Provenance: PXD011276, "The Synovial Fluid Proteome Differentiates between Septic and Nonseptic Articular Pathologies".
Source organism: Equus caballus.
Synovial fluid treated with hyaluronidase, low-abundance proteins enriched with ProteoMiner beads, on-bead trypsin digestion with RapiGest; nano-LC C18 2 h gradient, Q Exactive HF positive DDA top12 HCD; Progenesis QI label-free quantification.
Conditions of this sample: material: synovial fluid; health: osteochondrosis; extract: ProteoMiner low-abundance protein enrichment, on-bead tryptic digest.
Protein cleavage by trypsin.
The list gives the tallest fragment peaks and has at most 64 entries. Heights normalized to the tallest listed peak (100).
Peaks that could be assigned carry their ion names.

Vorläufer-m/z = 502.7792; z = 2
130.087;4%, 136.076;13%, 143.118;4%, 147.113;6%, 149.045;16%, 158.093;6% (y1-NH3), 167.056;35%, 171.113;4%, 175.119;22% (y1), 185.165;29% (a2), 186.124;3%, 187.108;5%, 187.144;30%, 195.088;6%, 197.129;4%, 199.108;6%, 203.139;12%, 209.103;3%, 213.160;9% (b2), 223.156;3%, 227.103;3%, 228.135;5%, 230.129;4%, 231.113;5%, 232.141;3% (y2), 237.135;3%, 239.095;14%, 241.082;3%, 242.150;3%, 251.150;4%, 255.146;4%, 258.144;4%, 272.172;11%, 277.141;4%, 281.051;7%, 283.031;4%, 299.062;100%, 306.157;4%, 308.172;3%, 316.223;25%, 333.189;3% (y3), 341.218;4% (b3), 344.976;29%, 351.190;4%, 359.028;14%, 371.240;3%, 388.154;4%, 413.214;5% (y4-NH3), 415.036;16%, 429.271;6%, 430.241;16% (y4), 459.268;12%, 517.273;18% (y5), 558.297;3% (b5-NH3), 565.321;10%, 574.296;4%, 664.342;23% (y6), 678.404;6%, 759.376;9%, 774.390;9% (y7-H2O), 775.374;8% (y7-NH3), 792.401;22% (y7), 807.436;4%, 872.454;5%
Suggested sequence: IVQFSPTGR (0.99)
Elemental formula: C45H73N13O13; Monoisotopic mass: 1003.5451 Da; Explained intensity: 27%; Cleavages seen: 7 of 8; Precursor neutral mass: 1003.544 Da
Probably co-isolated: HRPRPYPPNVNEEIQIGHVPR (5+), giving y2 (272.172), y3 (371.240), y5 (565.321), y6 (678.404), b6 (807.436)